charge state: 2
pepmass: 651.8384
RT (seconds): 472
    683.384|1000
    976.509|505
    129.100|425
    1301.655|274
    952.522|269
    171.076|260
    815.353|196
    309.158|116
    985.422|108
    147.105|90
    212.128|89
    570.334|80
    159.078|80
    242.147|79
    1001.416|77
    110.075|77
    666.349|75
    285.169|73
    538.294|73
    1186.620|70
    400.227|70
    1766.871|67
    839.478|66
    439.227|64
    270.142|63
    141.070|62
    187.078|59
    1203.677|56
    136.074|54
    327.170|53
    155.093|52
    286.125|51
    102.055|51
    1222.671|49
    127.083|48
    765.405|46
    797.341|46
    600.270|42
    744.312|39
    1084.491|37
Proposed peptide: (+26)-DGKPNVQVEYK
Confidence: 0.55
Neutral mass: 1301.662 Da
Matched peaks:
m/z 439.227: y3
m/z 538.294: y4
m/z 666.349: y5
m/z 765.405: y6
m/z 976.509: y8
m/z 327.170: b3
m/z 309.158: b3-H2O
m/z 171.076: a2
m/z 102.055: immonium E
m/z 136.074: immonium Y

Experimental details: The digesting enzyme was trypsin.